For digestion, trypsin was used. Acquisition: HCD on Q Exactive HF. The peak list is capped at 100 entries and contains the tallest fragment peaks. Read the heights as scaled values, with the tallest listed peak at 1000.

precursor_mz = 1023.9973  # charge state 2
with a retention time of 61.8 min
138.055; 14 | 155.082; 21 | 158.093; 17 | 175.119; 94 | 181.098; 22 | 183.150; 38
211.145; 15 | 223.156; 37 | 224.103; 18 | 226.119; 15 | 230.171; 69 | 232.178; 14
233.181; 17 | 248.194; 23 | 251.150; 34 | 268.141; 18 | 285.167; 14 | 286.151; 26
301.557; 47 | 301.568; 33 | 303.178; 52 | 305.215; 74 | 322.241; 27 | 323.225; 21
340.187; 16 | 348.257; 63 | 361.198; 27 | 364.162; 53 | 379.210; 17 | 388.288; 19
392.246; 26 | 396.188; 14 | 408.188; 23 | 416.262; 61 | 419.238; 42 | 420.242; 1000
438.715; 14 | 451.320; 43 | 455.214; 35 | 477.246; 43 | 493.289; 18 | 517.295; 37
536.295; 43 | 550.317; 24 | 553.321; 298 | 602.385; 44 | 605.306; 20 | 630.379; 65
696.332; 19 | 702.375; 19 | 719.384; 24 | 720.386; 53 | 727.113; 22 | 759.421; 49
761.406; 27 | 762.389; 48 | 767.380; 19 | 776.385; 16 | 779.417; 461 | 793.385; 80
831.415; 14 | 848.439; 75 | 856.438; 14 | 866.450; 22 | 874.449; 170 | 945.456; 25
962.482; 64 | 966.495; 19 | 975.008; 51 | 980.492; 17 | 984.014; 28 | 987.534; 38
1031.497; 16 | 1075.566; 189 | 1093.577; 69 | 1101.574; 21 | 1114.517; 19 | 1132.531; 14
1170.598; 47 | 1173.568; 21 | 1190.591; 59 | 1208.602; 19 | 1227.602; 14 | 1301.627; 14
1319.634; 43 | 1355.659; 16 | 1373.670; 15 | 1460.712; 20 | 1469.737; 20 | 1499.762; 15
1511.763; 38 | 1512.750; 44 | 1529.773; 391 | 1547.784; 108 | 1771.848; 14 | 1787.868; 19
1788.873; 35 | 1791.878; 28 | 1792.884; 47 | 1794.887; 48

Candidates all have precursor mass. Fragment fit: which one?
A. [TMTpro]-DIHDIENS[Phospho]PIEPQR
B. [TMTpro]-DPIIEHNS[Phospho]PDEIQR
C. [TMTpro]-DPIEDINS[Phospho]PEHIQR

C, sequence [TMTpro]-DPIEDINS[Phospho]PEHIQR.

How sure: secure, 99%
Explained peaks: y1-NH3 158.093; y1 175.119; int PI-CO 183.150; int PI 211.145; int HI-CO 223.156; int HI 251.150; y2-H2O 285.167; y2-NH3 286.151; y2 303.178; intact tag 305.215; int PIE 340.187; int PEH 364.162; int HIQ 379.210; a1 392.246; y3 416.262; b1 420.242; int PIED 455.214; int PEHI 477.246; b2 517.295; y4-NH3 536.295; y4 553.321; a3 602.385; int PEHIQ 605.306; b3 630.379; b4 759.421; y6-H2O 761.406; y6-NH3 762.389; b11-H3PO4²⁺ 767.380; y6 779.417; y7-H3PO4 848.439; b5-H2O 856.438; b5 874.449; y8-H3PO4 962.482; p-H3PO4²⁺ 975.008; b6 987.534; y9-H3PO4 1075.566; b7 1101.574; b8-H3PO4 1170.598; y10-H3PO4 1190.591; y11-H3PO4 1319.634; y13-H3PO4 1529.773